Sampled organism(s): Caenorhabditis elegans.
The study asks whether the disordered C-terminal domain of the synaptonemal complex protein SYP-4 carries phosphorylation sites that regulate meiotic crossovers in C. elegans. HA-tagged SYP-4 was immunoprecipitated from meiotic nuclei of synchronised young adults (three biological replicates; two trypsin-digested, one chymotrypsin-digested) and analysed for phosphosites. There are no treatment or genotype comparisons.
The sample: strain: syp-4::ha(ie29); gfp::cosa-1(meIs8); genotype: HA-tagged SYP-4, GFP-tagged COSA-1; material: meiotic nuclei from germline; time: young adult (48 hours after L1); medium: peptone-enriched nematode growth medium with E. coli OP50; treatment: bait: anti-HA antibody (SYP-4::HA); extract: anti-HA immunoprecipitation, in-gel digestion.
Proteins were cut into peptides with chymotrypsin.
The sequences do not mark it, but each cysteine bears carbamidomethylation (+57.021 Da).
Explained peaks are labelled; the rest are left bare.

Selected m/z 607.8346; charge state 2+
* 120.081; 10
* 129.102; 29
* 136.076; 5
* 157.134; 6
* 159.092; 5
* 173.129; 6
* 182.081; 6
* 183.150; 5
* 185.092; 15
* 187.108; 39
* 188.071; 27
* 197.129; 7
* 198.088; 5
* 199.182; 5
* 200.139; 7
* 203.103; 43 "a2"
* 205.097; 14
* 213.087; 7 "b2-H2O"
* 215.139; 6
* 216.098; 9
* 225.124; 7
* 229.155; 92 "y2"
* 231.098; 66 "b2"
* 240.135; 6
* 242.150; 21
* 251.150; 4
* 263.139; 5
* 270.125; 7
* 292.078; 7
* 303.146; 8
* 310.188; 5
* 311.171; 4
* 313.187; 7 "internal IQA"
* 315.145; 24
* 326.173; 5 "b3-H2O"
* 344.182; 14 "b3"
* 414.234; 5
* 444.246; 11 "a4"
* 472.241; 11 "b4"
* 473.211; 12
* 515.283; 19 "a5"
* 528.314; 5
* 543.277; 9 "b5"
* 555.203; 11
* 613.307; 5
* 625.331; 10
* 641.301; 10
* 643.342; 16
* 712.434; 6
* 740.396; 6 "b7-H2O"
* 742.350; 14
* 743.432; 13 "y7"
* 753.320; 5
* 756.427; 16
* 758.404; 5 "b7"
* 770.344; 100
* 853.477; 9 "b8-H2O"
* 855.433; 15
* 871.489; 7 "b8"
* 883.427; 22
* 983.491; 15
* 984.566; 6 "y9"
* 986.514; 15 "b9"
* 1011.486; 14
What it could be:
1) TEIQAKSIDPL | secure
Mods: none
Molecular formula: C53H91N13O19
Monoisotopic mass: 1213.6554 Da
Mass error: -0.6 ppm
Explained intensity: 37%
Protein match: ATP-dependent RNA helicase (B0511.6, O61815)
Order not fixed by the main ion series: T1-E2, K6-S7, P10-L11